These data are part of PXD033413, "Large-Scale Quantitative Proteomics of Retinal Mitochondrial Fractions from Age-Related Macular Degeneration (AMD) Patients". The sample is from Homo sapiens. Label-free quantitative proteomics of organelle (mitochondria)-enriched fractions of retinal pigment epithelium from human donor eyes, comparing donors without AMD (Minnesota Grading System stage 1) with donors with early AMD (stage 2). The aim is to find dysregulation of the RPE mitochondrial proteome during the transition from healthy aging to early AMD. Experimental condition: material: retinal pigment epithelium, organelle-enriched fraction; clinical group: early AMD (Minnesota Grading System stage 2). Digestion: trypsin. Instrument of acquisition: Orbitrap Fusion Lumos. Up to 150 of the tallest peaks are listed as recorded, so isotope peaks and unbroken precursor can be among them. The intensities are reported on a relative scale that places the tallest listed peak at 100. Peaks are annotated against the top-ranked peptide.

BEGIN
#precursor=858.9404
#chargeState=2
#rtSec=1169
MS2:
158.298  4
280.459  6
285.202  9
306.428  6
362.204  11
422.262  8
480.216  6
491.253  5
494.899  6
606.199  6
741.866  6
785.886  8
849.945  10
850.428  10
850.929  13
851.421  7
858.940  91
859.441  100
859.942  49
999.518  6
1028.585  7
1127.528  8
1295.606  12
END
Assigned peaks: y4 at 362.204 | y5 +E at 491.253 | y12 at 1127.528 | y14 +PA at 1295.606 | b2 +KR at 285.202 | b3 +H at 422.262 | b16^2+ at 785.886 | b15-NH3^2+ at 741.866 | prec-H2O^2+ at 849.945 | prec-NH3^2+ at 850.428 | prec^2+ at 858.940 | prec-NH3^2+ M+1 at 850.929 | prec^2+ M+1 at 859.441 | prec^2+ M+2 at 859.942
Best match: KRHPAGPPGEAQEGSAK, 90%
Mods: none
Calculated monoisotopic mass: 1715.8703 Da
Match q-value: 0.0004
Source protein: LLGL scribble cell polarity complex component 2 (LLGL2, Q6P1M3)
Location: 666-682
Taxon: Homo sapiens
Observed mass: 1715.866 Da